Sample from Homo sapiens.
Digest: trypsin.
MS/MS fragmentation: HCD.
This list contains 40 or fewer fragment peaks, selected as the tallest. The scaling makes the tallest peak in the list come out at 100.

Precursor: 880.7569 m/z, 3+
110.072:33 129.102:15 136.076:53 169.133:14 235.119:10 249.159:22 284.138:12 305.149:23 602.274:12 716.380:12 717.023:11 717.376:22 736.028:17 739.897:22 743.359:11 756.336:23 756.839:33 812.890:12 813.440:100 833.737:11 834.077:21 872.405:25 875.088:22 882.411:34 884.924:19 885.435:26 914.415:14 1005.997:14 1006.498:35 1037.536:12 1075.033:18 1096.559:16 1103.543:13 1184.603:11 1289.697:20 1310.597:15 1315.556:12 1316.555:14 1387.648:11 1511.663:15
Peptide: [+42.0106]-VYMGHGGKPWVSDFSHPHYLAGR, probable, 90%
Modifications: acetylation on the N-terminus | Precursor error: -0.1 ppm | Backbone bonds with an ion: 8 of 22 | From protein: Cytosolic non-specific dipeptidase (CNDP2, Q96KP4) | Location: 376-398 | Residues the ladder does not order: V1-Y2, M3-H5, G6-K8, P9-W10, V11-D13, S15-H16, H18-R23
Peak annotations:
* 716.380 = y6
* 813.440 = y7
* 1037.536 = y9
* 1184.603 = y10
* 743.359 = y13(2+)
* 884.924 = y15(2+)
* 1005.997 = y18(2+)
* 305.149 = b2
* 872.405 = b8
* 914.415 = b16(2+)
* 875.088 = precursor-NH3(3+)
* 235.119 = int HP
* 284.138 = int PW
* 110.072 = H immonium
* 136.076 = Y immonium